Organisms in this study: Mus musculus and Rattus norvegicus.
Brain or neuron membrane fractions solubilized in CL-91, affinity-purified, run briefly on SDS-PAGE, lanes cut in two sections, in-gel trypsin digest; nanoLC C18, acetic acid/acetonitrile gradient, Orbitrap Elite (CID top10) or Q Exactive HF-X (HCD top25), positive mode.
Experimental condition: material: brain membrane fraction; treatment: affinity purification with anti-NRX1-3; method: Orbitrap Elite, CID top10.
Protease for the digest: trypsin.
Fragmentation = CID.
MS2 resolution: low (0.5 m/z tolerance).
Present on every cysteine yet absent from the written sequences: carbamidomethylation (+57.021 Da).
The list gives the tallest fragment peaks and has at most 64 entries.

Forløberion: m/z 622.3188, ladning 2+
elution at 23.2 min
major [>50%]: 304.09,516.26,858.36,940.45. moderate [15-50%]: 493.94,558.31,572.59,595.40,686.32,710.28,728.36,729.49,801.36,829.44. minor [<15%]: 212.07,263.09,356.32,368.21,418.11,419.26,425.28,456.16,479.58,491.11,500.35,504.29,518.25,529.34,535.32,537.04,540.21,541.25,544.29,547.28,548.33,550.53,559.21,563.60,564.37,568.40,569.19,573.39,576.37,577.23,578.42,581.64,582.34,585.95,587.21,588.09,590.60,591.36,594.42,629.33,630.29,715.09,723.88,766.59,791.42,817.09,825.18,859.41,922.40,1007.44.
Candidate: VGTKGDGIPDER
Confidence in the match: firm, 99%
Also possible: none
Modified residues: none
Formula: C51H86N16O20
Precursor error: +2.1 ppm
Matched intensity: 62%
Backbone bonds with an ion: 8 of 11
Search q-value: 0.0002
Protein match: Transient receptor potential cation channel subfamily V member 2 (Trpv2, Q9WTR1)
Residues: 686-697
Assignments:
| m/z | ion |
|---|---|
| 304.09 | y(2) |
| 368.21 | b(4)-H2O |
| 425.28 | b(5)-H2O |
| 493.94 | y(9)++ |
| 516.26 | y(4) |
| 535.32 | b(11)++ or y(10)-H2O++ |
| 540.21 | b(6)-H2O |
| 544.29 | y(10)++ |
| 558.31 | b(6) |
| 559.21 | b(6) isotope |
| 629.33 | y(5) |
| 686.32 | y(6) |
| 710.28 | b(8)-H2O |
| 728.36 | b(8) |
| 729.49 | b(8) isotope |
| 801.36 | y(7) |
| 858.36 | y(8) |
| 859.41 | y(8) isotope |
| 922.40 | b(10)-H2O |
| 940.45 | b(10) |